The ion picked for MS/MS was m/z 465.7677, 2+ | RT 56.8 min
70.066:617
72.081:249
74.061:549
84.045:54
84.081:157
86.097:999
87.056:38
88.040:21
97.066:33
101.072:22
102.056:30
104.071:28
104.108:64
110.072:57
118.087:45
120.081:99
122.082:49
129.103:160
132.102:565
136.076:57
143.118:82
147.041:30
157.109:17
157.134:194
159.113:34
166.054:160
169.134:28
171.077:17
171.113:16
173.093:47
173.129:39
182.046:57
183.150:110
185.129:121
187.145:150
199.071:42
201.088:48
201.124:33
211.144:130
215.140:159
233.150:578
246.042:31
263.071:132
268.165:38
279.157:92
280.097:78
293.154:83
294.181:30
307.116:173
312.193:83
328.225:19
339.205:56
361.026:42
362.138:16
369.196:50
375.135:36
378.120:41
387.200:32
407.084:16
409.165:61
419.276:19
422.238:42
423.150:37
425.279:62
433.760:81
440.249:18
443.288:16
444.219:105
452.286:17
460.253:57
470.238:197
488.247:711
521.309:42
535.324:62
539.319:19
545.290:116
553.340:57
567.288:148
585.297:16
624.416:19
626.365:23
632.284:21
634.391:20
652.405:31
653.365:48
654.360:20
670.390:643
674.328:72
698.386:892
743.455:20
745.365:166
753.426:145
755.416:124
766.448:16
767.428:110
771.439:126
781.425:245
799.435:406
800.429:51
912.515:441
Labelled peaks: 86.097 -> imm. L/I, 698.386 -> b6, 488.247 -> b4, 670.390 -> a6, 70.066 -> imm. P, 233.150 -> y2, 132.102 -> y1, 74.061 -> imm. T, 799.435 -> b7, 781.425 -> b7-18, 470.238 -> b4-18, 215.140 -> y2-18, 567.288 -> b5-18, 211.144 -> PL internal, 771.439 -> a7, 183.150 -> PL-28 internal, 312.193 -> TPL internal, 293.154 -> b5(2+), 425.279 -> y4-18, 460.253 -> a4, 84.045 -> imm. E-18, 387.200 -> b3, 102.056 -> imm. E, 294.181 -> TPL-18 internal, 328.225 -> y3-18, 443.288 -> y4, 585.297 -> b5
Best hit: RETTPLTI 0.98
Mods: none
Formula: C40H71N11O14
Theoretical neutral mass: 929.5182 Da
Mass error: +2.8 ppm
Matched intensity: 60%
Bonds covered: 5 of 7
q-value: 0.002
Source protein: G1/S-specific cyclin-D3 (CCND3, P30281)
Residues: 114-121
Taxon: Homo sapiens

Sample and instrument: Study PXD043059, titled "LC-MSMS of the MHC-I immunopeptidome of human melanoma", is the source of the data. The sample is from Homo sapiens. Sample details: extract: MHC class I immunoprecipitated peptides. Prep note: protease digestion skipped. Measurements were performed with orbitrap as the instrument.